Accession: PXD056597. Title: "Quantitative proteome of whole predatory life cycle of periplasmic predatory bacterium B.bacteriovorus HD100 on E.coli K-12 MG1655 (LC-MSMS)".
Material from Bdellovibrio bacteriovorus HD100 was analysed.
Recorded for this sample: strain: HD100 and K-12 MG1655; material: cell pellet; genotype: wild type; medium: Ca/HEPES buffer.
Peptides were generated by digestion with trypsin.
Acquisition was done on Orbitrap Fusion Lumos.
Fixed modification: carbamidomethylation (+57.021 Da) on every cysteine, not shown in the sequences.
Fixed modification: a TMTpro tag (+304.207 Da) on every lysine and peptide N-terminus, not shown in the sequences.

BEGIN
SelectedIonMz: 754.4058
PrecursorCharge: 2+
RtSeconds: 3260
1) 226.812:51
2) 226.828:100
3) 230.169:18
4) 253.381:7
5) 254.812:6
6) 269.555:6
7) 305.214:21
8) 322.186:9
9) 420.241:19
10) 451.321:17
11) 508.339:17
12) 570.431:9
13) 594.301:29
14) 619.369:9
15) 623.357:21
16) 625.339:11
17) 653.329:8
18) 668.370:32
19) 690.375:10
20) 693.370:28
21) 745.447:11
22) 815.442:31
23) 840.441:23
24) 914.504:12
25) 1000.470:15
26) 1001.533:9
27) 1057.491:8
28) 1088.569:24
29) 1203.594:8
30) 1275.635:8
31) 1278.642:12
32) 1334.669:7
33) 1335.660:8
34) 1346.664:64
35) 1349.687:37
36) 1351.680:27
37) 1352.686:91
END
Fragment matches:
305.214: tag ion
420.241: b1
451.321: y1
508.339: y2
594.301: b3
668.370: y3
693.370: b4
815.442: y4
840.441: b5
914.504: y5
1000.470: b6
1001.533: y6
1057.491: b7
1088.569: y7
Match: DSSVFCGK (very high, 99%)
Mods: only the fixed ones; Calculated mass: 1506.7998 Da; Error: -1.8 ppm; Bond coverage: 7 of 7